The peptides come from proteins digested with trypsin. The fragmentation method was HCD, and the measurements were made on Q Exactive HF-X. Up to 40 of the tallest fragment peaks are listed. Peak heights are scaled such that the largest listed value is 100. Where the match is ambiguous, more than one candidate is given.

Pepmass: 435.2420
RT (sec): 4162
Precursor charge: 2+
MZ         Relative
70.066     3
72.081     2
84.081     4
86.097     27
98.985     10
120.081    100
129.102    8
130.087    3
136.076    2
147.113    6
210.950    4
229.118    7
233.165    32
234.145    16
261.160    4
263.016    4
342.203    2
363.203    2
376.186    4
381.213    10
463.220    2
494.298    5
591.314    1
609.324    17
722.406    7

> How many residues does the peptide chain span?
Residue count: 7.

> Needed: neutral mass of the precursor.
Subtract 1.00728 from the m/z and multiply the result by 2: 868.469 Da.

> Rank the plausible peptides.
{"FLDLFSK": 0.99}

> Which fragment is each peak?
immonium K-NH3: 84.081
immonium L/I: 86.097
immonium F: 120.081
y1-H2O: 129.102
y1-NH3: 130.087
y1: 147.113
internal LD: 229.118
a2: 233.165
y2: 234.145
b2: 261.160
internal LDL: 342.203
y3-H2O: 363.203
b3: 376.186
y3: 381.213
internal DLFS: 463.220
y4: 494.298
y5-H2O: 591.314
y5: 609.324
y6: 722.406

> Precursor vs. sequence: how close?
Since the calculated m/z is 435.2420, the error works out to 0.0 ppm.